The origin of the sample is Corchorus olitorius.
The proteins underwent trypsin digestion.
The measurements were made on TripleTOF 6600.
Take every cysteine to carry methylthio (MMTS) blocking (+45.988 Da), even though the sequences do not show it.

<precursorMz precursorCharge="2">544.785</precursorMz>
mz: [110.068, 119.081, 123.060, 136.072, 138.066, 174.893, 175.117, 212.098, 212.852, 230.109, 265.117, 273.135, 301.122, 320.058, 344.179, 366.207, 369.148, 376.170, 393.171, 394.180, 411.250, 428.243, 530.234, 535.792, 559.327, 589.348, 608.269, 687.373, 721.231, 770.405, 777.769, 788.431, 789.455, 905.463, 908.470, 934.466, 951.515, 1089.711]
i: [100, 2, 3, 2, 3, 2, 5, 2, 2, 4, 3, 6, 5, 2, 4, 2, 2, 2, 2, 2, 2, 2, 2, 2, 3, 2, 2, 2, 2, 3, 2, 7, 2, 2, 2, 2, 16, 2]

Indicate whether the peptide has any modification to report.
No.

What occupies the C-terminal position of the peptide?
That is arginine (R).

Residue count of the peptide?
Residue count: 8.

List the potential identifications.
- HYTQVVWR | 99%

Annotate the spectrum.
175.117 = y1 +R, 559.327 = y4 +VVW, 687.373 = y5 +Q, 788.431 = y6 +T, 951.515 = y7 +Y, 301.122 = b2 +HY, 530.234 = b4 +TQ, 344.179 = y2-NH3, 770.405 = y6-H2O, 934.466 = y7-NH3, 273.135 = a2, 535.792 = precursor-H2O^2+, 212.098 = TQ-H2O internal, 230.109 = TQ internal, 265.117 = YT internal, 393.171 = YTQ internal, 428.243 = TQVV internal, 110.068 = immonium H, 136.072 = immonium Y